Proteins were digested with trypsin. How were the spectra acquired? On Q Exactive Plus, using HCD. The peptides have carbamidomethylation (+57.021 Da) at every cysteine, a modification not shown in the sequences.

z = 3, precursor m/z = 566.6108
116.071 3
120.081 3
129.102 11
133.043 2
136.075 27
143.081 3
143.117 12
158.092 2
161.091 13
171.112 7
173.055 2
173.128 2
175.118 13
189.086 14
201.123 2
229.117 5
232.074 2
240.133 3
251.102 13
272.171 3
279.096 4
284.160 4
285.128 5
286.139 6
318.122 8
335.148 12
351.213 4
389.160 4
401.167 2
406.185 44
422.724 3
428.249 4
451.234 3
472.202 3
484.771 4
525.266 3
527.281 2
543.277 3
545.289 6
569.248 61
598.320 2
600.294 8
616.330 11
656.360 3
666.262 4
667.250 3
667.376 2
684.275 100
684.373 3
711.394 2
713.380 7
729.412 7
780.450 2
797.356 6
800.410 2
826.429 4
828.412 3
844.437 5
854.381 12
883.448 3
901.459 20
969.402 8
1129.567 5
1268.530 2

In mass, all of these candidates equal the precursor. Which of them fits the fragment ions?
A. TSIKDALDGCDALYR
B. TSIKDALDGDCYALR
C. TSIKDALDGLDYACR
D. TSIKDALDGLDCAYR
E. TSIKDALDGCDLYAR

The answer is TSIKDALDGLDYACR, option C. Matched b and y ions stand at 12 for A, 12 for B, 18 for C, 16 for D and 12 for E.

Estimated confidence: very strong
Fragment ions: 175.118 [y1]; 335.148 [y2]; 406.185 [y3]; 569.248 [y4]; 285.128 [y4++]; 684.275 [y5]; 797.356 [y6]; 854.381 [y7]; 969.402 [y8]; 189.086 [b2]; 545.289 [b5]; 616.330 [b6]; 729.412 [b7]; 844.437 [b8]; 422.724 [b8++]; 901.459 [b9]; 451.234 [b9++]; 1129.567 [b11]; 158.092 [y1-NH3]; 318.122 [y2-NH3]; 389.160 [y3-NH3]; 666.262 [y5-H2O]; 667.250 [y5-NH3]; 284.160 [b3-H2O]; 527.281 [b5-H2O]; 598.320 [b6-H2O]; 711.394 [b7-H2O]; 826.429 [b8-H2O]; 883.448 [b9-H2O]; 161.091 [a2]; 143.117 [internal GL-CO]; 171.112 [internal GL]; 173.055 [internal DG]; 173.128 [internal SI-CO]; 201.123 [internal SI]; 229.117 [internal LD]; 232.074 [internal AC]; 251.102 [internal DY-CO]; 279.096 [internal DY]; 286.139 [internal LDG]; 401.167 [internal DGLD]; 428.249 [internal IKDA]; 133.043 [Imm-C(cam)]; 136.075 [Imm-Y]